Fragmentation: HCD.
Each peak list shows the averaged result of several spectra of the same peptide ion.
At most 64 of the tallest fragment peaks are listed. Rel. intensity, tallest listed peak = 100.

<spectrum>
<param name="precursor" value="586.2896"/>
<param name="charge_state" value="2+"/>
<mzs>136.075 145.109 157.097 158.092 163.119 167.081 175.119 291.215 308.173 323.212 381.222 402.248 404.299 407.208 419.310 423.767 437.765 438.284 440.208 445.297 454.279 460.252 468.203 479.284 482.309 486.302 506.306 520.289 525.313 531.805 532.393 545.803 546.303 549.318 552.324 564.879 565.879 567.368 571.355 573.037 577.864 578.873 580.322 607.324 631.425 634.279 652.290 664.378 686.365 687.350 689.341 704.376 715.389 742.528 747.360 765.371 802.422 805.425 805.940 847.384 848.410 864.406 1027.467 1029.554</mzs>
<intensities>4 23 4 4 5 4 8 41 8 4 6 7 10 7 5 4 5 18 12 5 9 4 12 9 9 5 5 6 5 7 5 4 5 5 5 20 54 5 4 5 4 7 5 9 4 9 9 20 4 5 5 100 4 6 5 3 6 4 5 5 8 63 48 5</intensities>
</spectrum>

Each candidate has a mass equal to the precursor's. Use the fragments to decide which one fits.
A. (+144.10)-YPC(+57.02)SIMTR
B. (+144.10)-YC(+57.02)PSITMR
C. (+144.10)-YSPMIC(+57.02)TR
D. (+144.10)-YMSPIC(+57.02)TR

Best fit: B

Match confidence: 99%
Interpreted peaks:
y1 175.119
y3 407.208
y4 520.289
y5 607.324
y6 704.376
y7 864.406
b1 308.173
b2 468.203
b4 652.290
b5 765.371
y1-NH3 158.092
y6-H2O 686.365
y6-NH3 687.350
y7-NH3 847.384
b4-H2O 634.279
b5-H2O 747.360
b6-H2O 848.410
a2 440.208
immonium Y 136.075
intact tag 145.109